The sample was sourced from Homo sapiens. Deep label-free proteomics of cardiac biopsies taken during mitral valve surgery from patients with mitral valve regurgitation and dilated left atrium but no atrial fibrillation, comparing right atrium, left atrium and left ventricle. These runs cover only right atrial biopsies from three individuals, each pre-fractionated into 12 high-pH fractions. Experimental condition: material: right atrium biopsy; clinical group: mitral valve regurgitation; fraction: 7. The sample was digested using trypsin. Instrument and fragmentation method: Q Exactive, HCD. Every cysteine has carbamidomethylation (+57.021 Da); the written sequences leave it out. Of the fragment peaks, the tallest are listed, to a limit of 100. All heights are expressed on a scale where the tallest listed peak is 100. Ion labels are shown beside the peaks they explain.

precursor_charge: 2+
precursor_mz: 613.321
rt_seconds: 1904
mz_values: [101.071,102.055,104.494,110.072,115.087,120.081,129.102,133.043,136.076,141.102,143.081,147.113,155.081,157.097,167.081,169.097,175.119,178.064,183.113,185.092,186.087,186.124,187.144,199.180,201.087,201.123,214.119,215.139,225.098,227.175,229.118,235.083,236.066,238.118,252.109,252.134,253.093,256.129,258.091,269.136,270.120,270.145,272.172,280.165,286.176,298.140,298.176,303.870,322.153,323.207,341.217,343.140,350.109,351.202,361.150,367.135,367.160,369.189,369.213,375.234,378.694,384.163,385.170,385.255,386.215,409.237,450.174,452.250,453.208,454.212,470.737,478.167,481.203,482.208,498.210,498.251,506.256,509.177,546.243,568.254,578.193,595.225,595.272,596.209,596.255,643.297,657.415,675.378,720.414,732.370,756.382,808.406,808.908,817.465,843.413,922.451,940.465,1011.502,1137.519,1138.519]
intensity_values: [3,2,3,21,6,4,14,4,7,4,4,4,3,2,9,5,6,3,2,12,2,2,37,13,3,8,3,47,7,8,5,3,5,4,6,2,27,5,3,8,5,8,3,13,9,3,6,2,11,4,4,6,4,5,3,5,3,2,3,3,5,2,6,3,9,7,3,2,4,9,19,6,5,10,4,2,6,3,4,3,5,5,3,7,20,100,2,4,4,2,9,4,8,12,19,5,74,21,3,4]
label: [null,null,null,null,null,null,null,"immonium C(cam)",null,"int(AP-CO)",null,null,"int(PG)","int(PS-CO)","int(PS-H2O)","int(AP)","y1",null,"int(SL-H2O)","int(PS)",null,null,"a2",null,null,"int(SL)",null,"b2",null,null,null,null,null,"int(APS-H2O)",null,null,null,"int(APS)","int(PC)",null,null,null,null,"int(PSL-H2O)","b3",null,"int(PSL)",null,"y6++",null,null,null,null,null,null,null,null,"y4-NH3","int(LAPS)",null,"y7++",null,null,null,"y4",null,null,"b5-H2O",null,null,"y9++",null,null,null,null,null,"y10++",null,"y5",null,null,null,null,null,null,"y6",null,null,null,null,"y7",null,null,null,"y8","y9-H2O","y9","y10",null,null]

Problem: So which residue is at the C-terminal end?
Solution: Residue: arginine (R).

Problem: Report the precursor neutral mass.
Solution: 1224.627 Da; that is (m/z − 1.00728) times 2.

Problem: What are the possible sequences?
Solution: TLAPSLPCPGGR 0.99

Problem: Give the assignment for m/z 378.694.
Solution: The ion y7++ gives the peak at m/z 378.694; it corresponds to the last 7 residues (LPCPGGR), charge 2+.

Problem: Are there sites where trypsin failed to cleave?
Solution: Zero missed sites.